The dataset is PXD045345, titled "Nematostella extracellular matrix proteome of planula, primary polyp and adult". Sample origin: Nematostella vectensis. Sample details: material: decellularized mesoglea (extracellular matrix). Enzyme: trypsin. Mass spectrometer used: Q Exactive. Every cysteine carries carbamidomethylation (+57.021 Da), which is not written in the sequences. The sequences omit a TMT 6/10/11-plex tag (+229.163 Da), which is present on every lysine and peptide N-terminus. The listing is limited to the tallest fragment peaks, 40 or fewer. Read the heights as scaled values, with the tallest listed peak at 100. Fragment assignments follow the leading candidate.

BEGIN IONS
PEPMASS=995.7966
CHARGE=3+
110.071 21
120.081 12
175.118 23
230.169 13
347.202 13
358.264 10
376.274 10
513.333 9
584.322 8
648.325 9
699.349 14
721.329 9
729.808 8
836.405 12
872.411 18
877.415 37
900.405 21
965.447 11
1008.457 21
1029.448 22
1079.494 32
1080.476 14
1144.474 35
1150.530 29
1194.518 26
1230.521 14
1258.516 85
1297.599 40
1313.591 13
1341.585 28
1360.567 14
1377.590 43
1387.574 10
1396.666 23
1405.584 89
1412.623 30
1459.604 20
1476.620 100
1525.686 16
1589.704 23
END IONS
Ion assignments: {"imm(H)": 110.07, "imm(F)": 120.08, "y1+": 175.12, "whole tag": 230.17, "y3+": 347.20, "a2+": 358.26, "b4-CH4SO+": 584.32, "b4+": 648.33, "b5-CH4SO+": 699.35, "y6+": 721.33, "b11-H2O++": 729.81, "b6-CH4SO+": 836.41, "a6+": 872.41, "y8+": 877.42, "b6+": 900.41, "b7-CH4SO+": 965.45, "y9+": 1008.46, "b7+": 1029.45, "y10+": 1079.49, "b8-CH4SO+": 1080.48, "b8+": 1144.47, "y11+": 1150.53, "b9-CH4SO+": 1194.52, "a9+": 1230.52, "b9+": 1258.52, "y12+": 1297.60, "y24-NH3++": 1341.59, "a10+": 1377.59, "b10-H2O+": 1387.57, "y13+": 1396.67, "b10+": 1405.58, "b11-CH4SO+": 1412.62, "b11-NH3+": 1459.60, "b11+": 1476.62, "b12+": 1589.70}
What it could be: {"GVM[Oxidation]DDHEDNFAIVFAAMGVNMETAR": "99%"}
Modifications: oxidation on M3
Formula: C124[13C]4H198N33[15N]O42S3
Theoretical neutral mass: 2984.3670 Da
Mass error: +0.3 ppm
Intensity explained: 94%
Backbone bonds with an ion: 16 of 24
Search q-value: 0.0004
Protein's organism: Nematostella vectensis